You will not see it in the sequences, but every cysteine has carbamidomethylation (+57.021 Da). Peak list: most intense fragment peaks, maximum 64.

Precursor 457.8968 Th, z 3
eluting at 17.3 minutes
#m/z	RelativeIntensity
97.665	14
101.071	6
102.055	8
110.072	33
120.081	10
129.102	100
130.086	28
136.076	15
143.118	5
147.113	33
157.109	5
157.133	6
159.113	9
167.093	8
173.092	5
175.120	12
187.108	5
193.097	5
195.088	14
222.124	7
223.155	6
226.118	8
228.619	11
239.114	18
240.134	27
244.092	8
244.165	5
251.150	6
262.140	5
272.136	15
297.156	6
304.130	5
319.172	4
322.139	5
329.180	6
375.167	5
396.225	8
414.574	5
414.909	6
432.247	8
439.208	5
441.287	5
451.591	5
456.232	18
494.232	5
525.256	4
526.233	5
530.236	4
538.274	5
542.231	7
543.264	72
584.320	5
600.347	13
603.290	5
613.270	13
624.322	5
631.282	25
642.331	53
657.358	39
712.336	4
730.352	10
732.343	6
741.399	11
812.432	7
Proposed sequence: THGYTAVVSHRSG 99%
PTMs: none; Formula: C58H90N20O19; Calculated mass: 1370.6691 Da; Matched intensity: 48%; Backbone bonds with an ion: 7 of 12; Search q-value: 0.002; Observed mass: 1370.669 Da; Specificity: one end was not made by the enzyme; Order not shown by the fragments: T1-H2, G3-T5, R11-G13
Fragment ions: 543.264 (y5), 642.331 (y6), 110.072 (imm(H)), 631.282 (b6), 456.232 (y4), 239.114 (b2), 272.136 (y5(2+)), 136.076 (imm(Y)), 195.088 (internal HG), 613.270 (b6-18), 228.619 (y4(2+)), 741.399 (y7), 730.352 (b7), 159.113 (internal VS-28), 167.093 (internal HG-28), 812.432 (y8), 542.231 (b5-18), 439.208 (y4-17), 624.322 (y6-18), 187.108 (internal VS), 526.233 (y5-17), 173.092 (internal TA), 304.130 (internal GYT-18), 603.290 (a6), 322.139 (internal GYT), 525.256 (y5-18), 319.172 (y3), 712.336 (b7-18)

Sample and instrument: Proteolysis was carried out with trypsin. Which instrument and fragmentation? Q Exactive Plus and HCD.